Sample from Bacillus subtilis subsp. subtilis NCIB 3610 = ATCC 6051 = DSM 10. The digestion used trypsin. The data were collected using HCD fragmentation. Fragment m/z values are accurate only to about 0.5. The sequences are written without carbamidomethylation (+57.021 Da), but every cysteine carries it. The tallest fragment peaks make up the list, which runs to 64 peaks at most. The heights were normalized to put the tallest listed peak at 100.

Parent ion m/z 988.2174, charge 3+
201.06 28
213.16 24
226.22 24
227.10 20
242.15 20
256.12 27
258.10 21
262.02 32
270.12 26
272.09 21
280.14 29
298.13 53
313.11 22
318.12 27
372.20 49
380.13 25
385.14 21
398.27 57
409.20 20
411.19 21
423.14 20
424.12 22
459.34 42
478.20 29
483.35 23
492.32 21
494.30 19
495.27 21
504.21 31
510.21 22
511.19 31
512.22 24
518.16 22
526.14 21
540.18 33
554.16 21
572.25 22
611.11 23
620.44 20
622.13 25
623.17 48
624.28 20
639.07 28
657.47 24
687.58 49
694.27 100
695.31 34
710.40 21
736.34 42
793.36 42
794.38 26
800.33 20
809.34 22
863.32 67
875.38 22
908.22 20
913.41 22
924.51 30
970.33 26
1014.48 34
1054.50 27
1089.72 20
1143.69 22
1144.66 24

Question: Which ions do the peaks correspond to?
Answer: 372.20 (y3 +PKK), 459.34 (y4 +S), 572.25 (y5 +I), 687.58 (y6 +D), 800.33 (y7 +I), 913.41 (y8 +L), 1014.48 (y9 +T), 1143.69 (y10 +E), 863.32 (y16^2+), 409.20 (b4), 510.21 (b5 +T), 623.17 (b6 +L), 736.34 (b7 +L), 793.36 (b8 +G), 924.51 (b9 +M), 258.10 (y2-17), 624.28 (b6 13C), 794.38 (b8 13C)

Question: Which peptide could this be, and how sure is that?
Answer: IAHSTLLGMTNVPATQLAETLIDISPKK
How sure: confident, 99%

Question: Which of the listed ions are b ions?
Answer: b4, b5, b6, b7, b8 and b9.

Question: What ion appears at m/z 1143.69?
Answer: What appears at m/z 1143.69 is y10, namely the last 10 residues (ETLIDISPKK), charge 1+.

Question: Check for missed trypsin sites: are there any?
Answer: 1 in total, after K27.